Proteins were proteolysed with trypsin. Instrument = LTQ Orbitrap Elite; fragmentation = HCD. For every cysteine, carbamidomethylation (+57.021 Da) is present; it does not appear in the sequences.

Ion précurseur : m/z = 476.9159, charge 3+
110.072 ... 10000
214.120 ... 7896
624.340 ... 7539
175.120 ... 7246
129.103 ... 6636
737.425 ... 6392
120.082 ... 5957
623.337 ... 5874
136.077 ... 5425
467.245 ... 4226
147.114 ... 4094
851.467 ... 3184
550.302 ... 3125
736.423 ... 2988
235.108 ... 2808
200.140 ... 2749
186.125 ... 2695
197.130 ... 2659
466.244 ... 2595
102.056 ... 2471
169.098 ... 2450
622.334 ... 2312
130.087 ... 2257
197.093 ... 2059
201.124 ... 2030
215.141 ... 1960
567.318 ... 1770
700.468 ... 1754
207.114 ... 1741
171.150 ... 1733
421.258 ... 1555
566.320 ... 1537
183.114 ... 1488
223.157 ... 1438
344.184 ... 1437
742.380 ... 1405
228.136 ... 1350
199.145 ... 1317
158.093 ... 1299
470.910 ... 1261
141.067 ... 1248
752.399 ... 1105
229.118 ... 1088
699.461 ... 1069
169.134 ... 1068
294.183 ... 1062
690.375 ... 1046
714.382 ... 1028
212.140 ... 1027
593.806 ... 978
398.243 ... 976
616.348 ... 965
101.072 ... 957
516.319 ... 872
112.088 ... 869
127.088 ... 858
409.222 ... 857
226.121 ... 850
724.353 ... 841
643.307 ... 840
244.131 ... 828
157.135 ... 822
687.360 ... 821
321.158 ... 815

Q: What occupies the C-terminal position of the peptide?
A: R (arginine).

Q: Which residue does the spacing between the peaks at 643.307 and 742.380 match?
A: The distance between the peaks is 99.073, which fits the residue mass of valine (V), 99.068.

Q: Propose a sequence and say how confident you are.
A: ELDREVHEFVR
Match confidence: very strong, 99%

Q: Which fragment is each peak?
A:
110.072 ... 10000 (Imm-H)
214.120 ... 7896 (?)
624.340 ... 7539 (?)
175.120 ... 7246 (y1)
129.103 ... 6636 (?)
737.425 ... 6392 (?)
120.082 ... 5957 (Imm-F)
623.337 ... 5874 (?)
136.077 ... 5425 (?)
467.245 ... 4226 (?)
147.114 ... 4094 (?)
851.467 ... 3184 (?)
550.302 ... 3125 (y4)
736.423 ... 2988 (?)
235.108 ... 2808 (?)
200.140 ... 2749 (?)
186.125 ... 2695 (?)
197.130 ... 2659 (?)
466.244 ... 2595 (?)
102.056 ... 2471 (a1)
169.098 ... 2450 (?)
622.334 ... 2312 (?)
130.087 ... 2257 (?)
197.093 ... 2059 (?)
201.124 ... 2030 (?)
215.141 ... 1960 (a2)
567.318 ... 1770 (?)
700.468 ... 1754 (?)
207.114 ... 1741 (?)
171.150 ... 1733 (?)
421.258 ... 1555 (y3)
566.320 ... 1537 (?)
183.114 ... 1488 (?)
223.157 ... 1438 (?)
344.184 ... 1437 (y5++)
742.380 ... 1405 (b6)
228.136 ... 1350 (?)
199.145 ... 1317 (?)
158.093 ... 1299 (y1-NH3)
470.910 ... 1261 (precursor-H2O+++)
141.067 ... 1248 (?)
752.399 ... 1105 (?)
229.118 ... 1088 (?)
699.461 ... 1069 (?)
169.134 ... 1068 (?)
294.183 ... 1062 (?)
690.375 ... 1046 (?)
714.382 ... 1028 (a6)
212.140 ... 1027 (?)
593.806 ... 978 (y9++)
398.243 ... 976 (?)
616.348 ... 965 (?)
101.072 ... 957 (?)
516.319 ... 872 (?)
112.088 ... 869 (Imm-R-NH3)
127.088 ... 858 (?)
409.222 ... 857 (?)
226.121 ... 850 (?)
724.353 ... 841 (?)
643.307 ... 840 (b5)
244.131 ... 828 (?)
157.135 ... 822 (?)
687.360 ... 821 (y5)
321.158 ... 815 (?)

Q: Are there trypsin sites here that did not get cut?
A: Yes; the enzyme missed 1, after R4.

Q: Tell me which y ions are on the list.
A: y1, y3, y4, y5 and y9.

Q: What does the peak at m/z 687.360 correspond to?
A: m/z 687.360 is identified as y5, representing the last 5 residues (HEFVR), charge 1+.

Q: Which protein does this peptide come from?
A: Lmo1p (LMO1, A0A1D8PR98), residues 435 to 445.